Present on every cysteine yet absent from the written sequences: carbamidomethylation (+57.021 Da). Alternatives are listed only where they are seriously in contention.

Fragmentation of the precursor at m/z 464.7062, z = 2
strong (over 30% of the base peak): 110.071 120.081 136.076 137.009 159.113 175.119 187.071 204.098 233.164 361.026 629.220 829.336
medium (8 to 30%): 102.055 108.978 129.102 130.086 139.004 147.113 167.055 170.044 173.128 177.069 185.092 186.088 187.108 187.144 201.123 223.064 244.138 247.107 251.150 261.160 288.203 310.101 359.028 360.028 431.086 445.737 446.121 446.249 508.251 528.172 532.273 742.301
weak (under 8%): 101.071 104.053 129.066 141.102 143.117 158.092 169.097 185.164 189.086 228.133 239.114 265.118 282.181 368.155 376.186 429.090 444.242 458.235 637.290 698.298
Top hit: VSLTGT[+79.9663]DR
ID confidence: 65%
Other possibilities: VSLT[+79.9663]GTDR [30%]
Precursor neutral mass: 927.398 Da
What each peak is for the first candidate:
* 175.119 = y1
* 528.172 = y4
* 629.220 = y5
* 742.301 = y6
* 829.336 = y7
* 187.108 = b2
* 158.092 = y1-NH3
* 169.097 = b2-H2O
* 282.181 = b3-H2O
* 159.113 = a2

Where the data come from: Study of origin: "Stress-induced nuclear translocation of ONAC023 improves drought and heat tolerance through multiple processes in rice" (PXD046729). Sample organism: Oryza sativa. The study asks how the rice NAC transcription factor ONAC023 is moved into the nucleus under drought and heat stress. Anti-FLAG immunoprecipitation followed by mass spectrometry was done on seedlings of a line overexpressing FLAG-tagged ONAC023 and on wild-type seedlings, after drought or heat stress, in two repeats, to find interacting proteins. Sample details: strain: Zhonghua 11 (japonica); material: seedlings; extract: anti-FLAG immunoprecipitation, in-gel trypsin digest. Measured on LTQ Orbitrap Velos.